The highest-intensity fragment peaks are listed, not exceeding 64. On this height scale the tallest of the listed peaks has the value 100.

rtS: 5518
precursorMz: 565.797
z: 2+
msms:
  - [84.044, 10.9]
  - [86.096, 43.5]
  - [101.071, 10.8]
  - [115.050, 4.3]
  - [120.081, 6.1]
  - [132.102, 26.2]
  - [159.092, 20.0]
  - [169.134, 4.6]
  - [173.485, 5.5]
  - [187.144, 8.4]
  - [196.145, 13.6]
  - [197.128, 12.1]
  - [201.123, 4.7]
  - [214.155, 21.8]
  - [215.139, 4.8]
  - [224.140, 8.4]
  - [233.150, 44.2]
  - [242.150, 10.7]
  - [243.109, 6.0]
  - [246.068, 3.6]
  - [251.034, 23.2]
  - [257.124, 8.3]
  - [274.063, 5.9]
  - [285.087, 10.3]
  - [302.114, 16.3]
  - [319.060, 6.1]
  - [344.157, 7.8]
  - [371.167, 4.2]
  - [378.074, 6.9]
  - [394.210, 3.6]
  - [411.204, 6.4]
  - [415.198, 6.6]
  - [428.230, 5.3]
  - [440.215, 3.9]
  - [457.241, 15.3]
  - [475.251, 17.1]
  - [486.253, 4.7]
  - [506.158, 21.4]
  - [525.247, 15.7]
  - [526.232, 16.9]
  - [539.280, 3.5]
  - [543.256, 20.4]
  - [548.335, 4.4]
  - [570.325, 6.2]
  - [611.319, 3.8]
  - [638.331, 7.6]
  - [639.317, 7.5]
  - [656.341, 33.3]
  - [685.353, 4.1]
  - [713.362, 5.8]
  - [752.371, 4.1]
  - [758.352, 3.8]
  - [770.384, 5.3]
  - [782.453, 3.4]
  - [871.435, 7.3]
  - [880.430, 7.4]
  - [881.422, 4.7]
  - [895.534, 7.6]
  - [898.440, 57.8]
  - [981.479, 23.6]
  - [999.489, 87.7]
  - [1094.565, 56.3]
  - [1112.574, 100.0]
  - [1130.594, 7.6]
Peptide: QIWDIGGQTI
P(correct): 0.99
Modified residues: none
Cleavages seen: 8 of 9
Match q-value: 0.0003
Protein: Ras-related protein Rab-28 (RAB28, P51157)
Location: 65-74
Measured neutral mass: 1129.579 Da
Peak assignments:
imm. Q-NH3 84.044
imm. L/I 86.096
a(1) 101.071
internal GG 115.050
y(1) 132.102
imm. W 159.092
a(2) 214.155
y(2)-H2O 215.139
b(2)-H2O 224.140
y(2) 233.150
b(2) 242.150
internal GGQ 243.109
internal WD 302.114
internal GGQT 344.157
b(3)-NH3 411.204
internal IWD 415.198
b(3) 428.230
y(5)-H2O 457.241
y(5) 475.251
b(4)-H2O 525.247
b(4)-NH3 526.232
b(4) 543.256
y(6)-H2O 570.325
b(5)-H2O 638.331
b(5)-NH3 639.317
b(5) 656.341
y(7)-H2O 685.353
b(6) 713.362
b(7)-H2O 752.371
b(7) 770.384
y(8)-H2O 871.435
b(8)-H2O 880.430
b(8)-NH3 881.422
b(8) 898.440
b(9)-H2O 981.479
b(9) 999.489

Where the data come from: The sample was obtained from Homo sapiens. Sample conditions: run type: fraction series; strain: SK-N-MC expressing HLA-A*02:01; material: cells; health: Ewing sarcoma; treatment: untreated; extract: HLA class I peptides (bb7.2 immunoprecipitation); fraction: 7. Proteolytic digestion was not part of the sample preparation. The instrument used was Orbitrap Fusion.